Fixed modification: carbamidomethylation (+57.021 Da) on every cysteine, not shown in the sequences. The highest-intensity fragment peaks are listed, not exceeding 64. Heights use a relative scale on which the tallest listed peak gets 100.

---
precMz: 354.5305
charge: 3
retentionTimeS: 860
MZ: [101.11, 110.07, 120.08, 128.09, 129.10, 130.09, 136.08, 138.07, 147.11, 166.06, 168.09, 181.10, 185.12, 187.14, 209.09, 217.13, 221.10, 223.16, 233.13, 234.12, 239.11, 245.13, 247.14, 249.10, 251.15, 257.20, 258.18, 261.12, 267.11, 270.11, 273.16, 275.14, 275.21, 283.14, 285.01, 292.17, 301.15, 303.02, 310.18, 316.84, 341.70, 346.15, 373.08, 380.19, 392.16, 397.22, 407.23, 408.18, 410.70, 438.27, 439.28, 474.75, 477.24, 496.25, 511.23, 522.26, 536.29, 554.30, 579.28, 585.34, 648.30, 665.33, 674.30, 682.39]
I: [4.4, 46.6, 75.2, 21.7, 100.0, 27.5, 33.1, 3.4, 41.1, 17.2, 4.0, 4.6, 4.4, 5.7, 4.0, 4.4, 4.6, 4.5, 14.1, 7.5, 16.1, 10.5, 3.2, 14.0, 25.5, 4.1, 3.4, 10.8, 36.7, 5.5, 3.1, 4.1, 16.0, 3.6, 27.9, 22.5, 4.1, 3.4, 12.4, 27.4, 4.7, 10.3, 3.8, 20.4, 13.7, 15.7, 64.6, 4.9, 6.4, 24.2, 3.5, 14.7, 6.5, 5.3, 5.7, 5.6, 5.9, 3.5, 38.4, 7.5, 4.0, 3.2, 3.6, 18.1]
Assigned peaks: y1-H2O+ at 129.10; F immonium at 120.08; H immonium at 110.07; y1+ at 147.11; Y immonium at 136.08; y1-NH3+ at 130.09; y7+++ at 316.84; b2+ at 251.15; y3+ at 438.27; b3+ at 380.19; y5+ at 682.39; y2+ at 275.21; y6-H2O++ at 397.22; y7++ at 474.75; y4+ at 585.34; b4+ at 477.24; int(PFYK) at 536.29; int(HEPF) at 511.23; y5++ at 341.70; a2+ at 223.16; K immonium at 101.11; y2-H2O+ at 257.20; y2-NH3+ at 258.18
Hits:
  IHEPFYKK	firm
Precursor mass error: -0.8 ppm
Share of listed intensity explained: 54%
Protein: Nuclear pore membrane glycoprotein 210-like (NUP210L, Q5VU65)
Species: Homo sapiens
Observed mass: 1060.570 Da
Order not shown by the fragments: none

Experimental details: The sample under study is from Homo sapiens. Recorded for this sample: material: ejaculated spermatozoa. Enzymatic digestion was performed using trypsin. Fragmentation mode: HCD.